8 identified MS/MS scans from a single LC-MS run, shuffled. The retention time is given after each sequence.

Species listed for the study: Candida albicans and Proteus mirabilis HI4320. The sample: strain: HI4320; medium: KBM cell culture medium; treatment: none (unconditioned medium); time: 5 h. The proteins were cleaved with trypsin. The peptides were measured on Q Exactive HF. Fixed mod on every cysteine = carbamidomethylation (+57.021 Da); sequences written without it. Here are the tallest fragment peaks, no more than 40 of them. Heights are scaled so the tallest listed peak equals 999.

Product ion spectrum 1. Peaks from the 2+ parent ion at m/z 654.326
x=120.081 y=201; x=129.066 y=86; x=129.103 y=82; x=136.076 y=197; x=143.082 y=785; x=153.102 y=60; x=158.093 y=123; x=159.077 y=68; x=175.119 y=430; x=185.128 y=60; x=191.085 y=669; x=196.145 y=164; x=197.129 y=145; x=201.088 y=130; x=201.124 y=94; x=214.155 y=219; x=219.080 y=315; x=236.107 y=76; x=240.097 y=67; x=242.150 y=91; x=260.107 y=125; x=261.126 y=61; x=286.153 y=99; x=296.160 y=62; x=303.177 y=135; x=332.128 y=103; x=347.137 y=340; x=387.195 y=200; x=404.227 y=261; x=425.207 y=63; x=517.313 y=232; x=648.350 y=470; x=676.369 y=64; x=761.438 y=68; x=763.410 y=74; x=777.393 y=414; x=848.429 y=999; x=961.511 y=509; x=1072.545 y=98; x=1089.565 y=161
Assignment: SMQIAEMLTGAR (0.99)
Fragment matches:
  848.429 y8
  191.085 a2
  961.511 y9
  648.350 y6
  175.119 y1
  777.393 y7
  347.137 b3
  219.080 b2
  404.227 y4
  517.313 y5
  214.155 int QI-CO
  387.195 y4-NH3
  1089.565 y10
  303.177 y3
  201.088 int AE
  260.107 int MQ
  158.093 y1-NH3
  332.128 int AEM
  286.153 y3-NH3
  1072.545 y10-NH3
  242.150 int QI
  129.066 int GA
  159.077 int TG
  185.128 int IA
RT: 100.8 min

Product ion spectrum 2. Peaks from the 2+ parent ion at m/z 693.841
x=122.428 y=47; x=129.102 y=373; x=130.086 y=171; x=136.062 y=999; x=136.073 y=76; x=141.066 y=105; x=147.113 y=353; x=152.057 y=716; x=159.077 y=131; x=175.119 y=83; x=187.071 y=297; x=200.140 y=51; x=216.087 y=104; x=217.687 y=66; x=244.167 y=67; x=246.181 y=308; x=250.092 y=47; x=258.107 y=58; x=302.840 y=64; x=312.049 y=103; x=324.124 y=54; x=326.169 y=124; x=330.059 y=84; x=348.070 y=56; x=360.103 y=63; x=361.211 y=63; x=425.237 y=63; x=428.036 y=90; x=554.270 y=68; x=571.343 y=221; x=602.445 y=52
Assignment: GEADDEAKPIDVK (0.99)
Fragment matches:
  129.102 y1-H2O
  147.113 y1
  246.181 y2
  187.071 b2
  571.343 y5
  130.086 y1-NH3
  159.077 a2
  326.169 int PID
  360.103 int DDE
  361.211 y3
  425.237 int PIDV
  258.107 b3
RT: 23.3 min

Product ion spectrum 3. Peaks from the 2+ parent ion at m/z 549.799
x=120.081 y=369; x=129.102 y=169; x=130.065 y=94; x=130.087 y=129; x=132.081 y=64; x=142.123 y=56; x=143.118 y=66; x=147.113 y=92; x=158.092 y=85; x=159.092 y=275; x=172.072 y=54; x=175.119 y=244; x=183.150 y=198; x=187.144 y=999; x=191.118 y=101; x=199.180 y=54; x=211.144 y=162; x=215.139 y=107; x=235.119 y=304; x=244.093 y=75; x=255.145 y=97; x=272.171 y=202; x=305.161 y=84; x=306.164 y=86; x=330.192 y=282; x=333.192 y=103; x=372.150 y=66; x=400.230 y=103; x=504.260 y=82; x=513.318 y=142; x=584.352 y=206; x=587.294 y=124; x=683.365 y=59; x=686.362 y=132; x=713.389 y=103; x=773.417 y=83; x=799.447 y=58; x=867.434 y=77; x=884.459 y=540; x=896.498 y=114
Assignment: TLGNEAIQPR (0.99)
Fragment matches:
  187.144 a2
  884.459 y8
  175.119 y1
  584.352 y5
  272.171 y2
  513.318 y4
  215.139 b2
  713.389 y6
  400.230 y3
  255.145 y2-NH3
  158.092 y1-NH3
  867.434 y8-NH3
  244.093 int NE
  372.150 int GNEA
  172.072 int GN
RT: 29.3 min

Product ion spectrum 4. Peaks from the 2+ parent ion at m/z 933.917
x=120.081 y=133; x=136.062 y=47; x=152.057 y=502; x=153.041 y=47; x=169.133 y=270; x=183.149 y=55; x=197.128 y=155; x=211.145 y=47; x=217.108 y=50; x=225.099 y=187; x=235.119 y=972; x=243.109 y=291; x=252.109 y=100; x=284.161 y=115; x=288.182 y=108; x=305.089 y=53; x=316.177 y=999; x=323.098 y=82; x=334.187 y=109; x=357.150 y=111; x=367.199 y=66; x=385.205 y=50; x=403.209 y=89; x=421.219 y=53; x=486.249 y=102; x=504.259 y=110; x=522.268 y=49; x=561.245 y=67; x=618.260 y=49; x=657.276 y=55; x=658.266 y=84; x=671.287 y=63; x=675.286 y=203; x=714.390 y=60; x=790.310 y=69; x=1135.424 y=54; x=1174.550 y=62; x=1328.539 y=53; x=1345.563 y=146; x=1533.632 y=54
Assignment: HPVSTPLSEEDGGGFNHS (0.99)
Fragment matches:
  316.177 b3-H2O
  235.119 b2
  243.109 y2
  169.133 int PV-CO
  675.286 y7
  225.099 y2-H2O
  197.128 int PV
  1345.563 y13
  120.081 immonium F
  284.161 int PVS
  357.150 y3
  504.259 b5-H2O
  334.187 b3
  252.109 int NH
  403.209 b4-H2O
  658.266 y7-NH3
  790.310 y8
  561.245 y5
  671.287 int PLSEED
  1174.550 b11-H2O
  714.390 b7-H2O
  183.149 int PL-CO
  657.276 y7-H2O
  1533.632 y15
  1135.424 y11
  421.219 b4
  1328.539 y13-NH3
  385.205 int PVST
  217.108 b2-H2O
  522.268 b5
  618.260 y6
  211.145 int PL
RT: 41.4 min

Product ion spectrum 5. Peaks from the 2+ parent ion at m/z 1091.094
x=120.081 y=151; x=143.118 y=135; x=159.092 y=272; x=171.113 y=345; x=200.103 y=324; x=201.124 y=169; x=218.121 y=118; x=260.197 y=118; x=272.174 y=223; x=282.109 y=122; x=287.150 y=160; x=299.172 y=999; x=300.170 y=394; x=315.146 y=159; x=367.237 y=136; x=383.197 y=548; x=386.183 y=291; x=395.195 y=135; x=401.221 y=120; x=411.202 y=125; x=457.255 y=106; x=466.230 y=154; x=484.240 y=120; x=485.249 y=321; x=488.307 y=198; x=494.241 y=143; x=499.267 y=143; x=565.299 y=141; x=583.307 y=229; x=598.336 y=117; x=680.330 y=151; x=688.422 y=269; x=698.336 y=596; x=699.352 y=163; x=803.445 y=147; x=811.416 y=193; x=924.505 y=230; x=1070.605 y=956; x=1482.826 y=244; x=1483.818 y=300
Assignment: VAQWLTPDSIPGLDTVDLIK (0.99)
Fragment matches:
  299.172 b3
  1070.605 y10
  300.170 int WL
  171.113 b2
  200.103 int AQ
  485.249 b4
  386.183 int AQW
  159.092 immonium W
  688.422 y6
  583.307 int PGLDTV
  272.174 int WL-CO
  488.307 y4
  201.124 int SI
  287.150 int QW-CO
  315.146 int QW
  803.445 y7
  499.267 int AQWL
  143.118 a2
  401.221 int WLT
  484.240 int PGLDT
  260.197 y2
  598.336 b5
  457.255 a4
RT: 167.2 min

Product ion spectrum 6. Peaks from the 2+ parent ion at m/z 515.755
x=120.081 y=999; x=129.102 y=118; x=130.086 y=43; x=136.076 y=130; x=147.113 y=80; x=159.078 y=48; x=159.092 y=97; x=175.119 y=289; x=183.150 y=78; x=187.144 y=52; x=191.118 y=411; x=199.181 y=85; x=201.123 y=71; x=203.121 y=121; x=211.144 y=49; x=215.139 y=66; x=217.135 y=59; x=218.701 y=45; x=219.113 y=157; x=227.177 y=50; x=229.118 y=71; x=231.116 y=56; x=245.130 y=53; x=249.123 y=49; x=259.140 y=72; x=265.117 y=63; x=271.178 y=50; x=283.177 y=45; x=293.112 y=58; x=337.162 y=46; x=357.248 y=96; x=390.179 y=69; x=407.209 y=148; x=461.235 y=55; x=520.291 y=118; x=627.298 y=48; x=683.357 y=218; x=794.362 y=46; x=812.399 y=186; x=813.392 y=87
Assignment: AFEYLMTR (0.99)
Fragment matches:
  120.081 immonium F
  191.118 a2
  175.119 y1
  683.357 y5
  812.399 y6
  219.113 b2
  407.209 y3
  136.076 immonium Y
  520.291 y4
  259.140 y2-NH3
  390.179 y3-NH3
  265.117 int EY-CO
  217.135 int LM-CO
  293.112 int EY
  245.130 int LM
RT: 67.5 min

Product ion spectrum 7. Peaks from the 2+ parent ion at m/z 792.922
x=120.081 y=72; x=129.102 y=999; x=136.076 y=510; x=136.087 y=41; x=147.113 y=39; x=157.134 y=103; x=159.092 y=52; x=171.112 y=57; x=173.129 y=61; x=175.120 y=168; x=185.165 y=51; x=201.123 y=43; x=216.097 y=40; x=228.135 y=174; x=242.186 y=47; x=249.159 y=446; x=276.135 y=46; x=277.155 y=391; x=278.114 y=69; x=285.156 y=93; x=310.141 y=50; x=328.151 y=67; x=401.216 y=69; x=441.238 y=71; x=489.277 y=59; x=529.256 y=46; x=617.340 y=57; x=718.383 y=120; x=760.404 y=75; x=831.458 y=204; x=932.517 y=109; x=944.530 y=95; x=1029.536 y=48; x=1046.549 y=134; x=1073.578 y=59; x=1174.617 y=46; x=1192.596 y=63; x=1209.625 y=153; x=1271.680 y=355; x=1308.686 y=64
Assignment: YLVYNTLTQSVQR (0.99)
Fragment matches:
  136.076 immonium Y
  249.159 a2
  277.155 b2
  831.458 y7
  228.135 int VQ
  175.120 y1
  1209.625 y10
  1046.549 y9
  718.383 y6
  932.517 y8
  278.114 int YN
  1308.686 y11
  1192.596 y10-NH3
  489.277 y4
  617.340 y5
  1029.536 y9-NH3
  216.097 int NT
Probably co-isolated: ALKPTEIATINAWR, charge 2, m/z 792.45; its peaks: y6 760.404, y8 944.530, y9 1073.578, y10 1174.617, y11 1271.680
RT: 79.6 min

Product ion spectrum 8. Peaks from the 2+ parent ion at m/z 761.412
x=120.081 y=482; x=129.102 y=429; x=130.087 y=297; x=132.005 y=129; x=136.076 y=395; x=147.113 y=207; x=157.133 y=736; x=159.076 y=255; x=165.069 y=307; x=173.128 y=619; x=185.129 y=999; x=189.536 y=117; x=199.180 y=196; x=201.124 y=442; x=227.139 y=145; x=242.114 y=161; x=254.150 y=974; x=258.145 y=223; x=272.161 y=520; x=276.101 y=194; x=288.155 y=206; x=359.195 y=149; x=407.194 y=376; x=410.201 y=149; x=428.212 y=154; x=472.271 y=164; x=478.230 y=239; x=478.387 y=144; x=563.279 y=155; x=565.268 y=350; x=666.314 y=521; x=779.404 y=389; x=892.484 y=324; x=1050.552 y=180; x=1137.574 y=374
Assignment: LASLSSALLTSAMEK (0.99)
Fragment matches:
  185.129 b2
  254.150 b3-H2O
  157.133 a2
  173.128 int SL-CO
  666.314 y6
  272.161 b3
  201.124 int SL
  129.102 y1-H2O
  779.404 y7
  407.194 y3
  1137.574 y11
  565.268 y5
  892.484 y8
  130.087 y1-NH3
  159.076 int AS
  478.230 y4
  258.145 y2-H2O
  147.113 y1
  288.155 int SLS
  1050.552 y10
  472.271 b5
  359.195 int ASLS
RT: 128.3 min